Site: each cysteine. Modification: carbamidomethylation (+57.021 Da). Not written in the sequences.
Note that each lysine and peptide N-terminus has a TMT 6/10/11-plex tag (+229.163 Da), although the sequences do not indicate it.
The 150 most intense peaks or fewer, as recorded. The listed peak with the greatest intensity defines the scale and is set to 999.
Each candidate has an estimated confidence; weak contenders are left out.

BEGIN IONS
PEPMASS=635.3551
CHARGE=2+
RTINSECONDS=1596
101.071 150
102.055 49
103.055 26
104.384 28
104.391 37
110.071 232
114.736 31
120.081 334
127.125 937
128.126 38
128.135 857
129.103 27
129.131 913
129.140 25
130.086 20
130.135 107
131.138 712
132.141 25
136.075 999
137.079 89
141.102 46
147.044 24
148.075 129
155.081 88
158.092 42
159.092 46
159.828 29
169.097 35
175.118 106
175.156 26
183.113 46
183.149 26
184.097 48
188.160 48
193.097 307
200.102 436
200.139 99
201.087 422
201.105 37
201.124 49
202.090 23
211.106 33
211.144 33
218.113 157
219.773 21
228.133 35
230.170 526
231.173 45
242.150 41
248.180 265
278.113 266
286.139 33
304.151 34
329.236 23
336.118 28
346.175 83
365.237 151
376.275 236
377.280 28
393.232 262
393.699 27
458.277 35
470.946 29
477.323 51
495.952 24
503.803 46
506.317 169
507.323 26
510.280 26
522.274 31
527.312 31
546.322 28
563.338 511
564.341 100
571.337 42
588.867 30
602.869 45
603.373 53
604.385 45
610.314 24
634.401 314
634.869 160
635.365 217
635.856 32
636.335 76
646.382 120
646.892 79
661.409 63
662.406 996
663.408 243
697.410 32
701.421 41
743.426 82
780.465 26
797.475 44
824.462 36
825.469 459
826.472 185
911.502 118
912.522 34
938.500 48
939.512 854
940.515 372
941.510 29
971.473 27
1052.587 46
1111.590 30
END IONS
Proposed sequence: YIGVYNIQA [0.99]
Elemental formula: C57[13C]4H93N12[15N]O16 | Monoisotopic mass: 1268.6968 Da | Mass error: -0.9 ppm | Protein match: Polysaccharide export protein (D0Y83_12435, A0A5P6NDH2) | Residues: 199-207 | Taxon: Qipengyuania flava | Order taken from the database: Q8-A9
Assigned peaks: 136.075 (imm(Y)), 662.406 (b4), 127.125 (reporter ion), 129.131 (reporter ion), 128.135 (reporter ion), 939.512 (b6), 131.138 (reporter ion), 230.170 (cleaved tag), 563.338 (b3), 825.469 (b5), 200.102 (y2-H2O), 201.087 (y2-NH3), 940.515 (b6 isotope), 278.113 (YN internal), 393.232 (b1), 663.408 (b4 isotope), 826.472 (b5 isotope), 506.317 (b2), 218.113 (y2), 365.237 (a1), 101.071 (imm(Q)), 130.135 (reporter ion), 564.341 (b3 isotope), 200.139 (NI-CO internal), 137.079 (imm(Y) isotope), 1052.587 (b7), 231.173 (cleaved tag isotope), 797.475 (a5), 242.150 (IQ internal), 128.126 (reporter ion), 201.105 (y2-H2O isotope), 228.133 (NI internal), 941.510 (b6 2nd isotope), 507.323 (b2 isotope), 132.141 (reporter ion isotope), 129.140 (reporter ion), 202.090 (y2-NH3 isotope)

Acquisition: The sample was prepared from Qipengyuania flava. Recorded for this sample: strain: 21-3; genome: CP032228; material: cells; genotype: wild type; medium: 2216E marine broth in artificial seawater. Digestion enzyme: trypsin. Instrument used: Q Exactive Plus. Fragmentation used: HCD.